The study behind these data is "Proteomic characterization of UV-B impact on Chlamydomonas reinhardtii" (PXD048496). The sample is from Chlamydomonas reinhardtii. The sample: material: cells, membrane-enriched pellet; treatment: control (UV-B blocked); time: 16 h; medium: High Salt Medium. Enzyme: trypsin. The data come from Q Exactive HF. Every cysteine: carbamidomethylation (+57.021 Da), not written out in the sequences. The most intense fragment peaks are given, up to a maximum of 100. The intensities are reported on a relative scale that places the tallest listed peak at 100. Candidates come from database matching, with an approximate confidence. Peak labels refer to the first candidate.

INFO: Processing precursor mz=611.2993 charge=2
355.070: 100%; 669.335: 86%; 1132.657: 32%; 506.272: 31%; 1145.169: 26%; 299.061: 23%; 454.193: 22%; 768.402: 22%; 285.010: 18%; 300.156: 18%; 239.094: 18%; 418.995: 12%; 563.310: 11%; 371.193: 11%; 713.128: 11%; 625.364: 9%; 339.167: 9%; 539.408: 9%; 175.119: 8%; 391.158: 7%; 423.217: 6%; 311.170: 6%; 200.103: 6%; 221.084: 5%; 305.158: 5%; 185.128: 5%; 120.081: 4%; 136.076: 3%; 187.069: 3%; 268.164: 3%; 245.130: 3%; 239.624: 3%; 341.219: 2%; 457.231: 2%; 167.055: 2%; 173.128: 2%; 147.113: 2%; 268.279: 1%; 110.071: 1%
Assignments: 120.081 imm. F; 136.076 imm. Y; 175.119 y1; 305.158 y2-NH3; 311.170 a3; 339.167 b3; 454.193 b4; 506.272 y4; 669.335 y5; 768.402 y6
Ranked matches:
1. (pyro)-QNLDVYSPFR [very strong, 99%]
Calculated mass: 1220.5826 Da
Error: +1.2 ppm
Bonds covered: 5 of 9
Species: Chlamydomonas reinhardtii
Stretches of unproven order: Q1-L3, S7-F9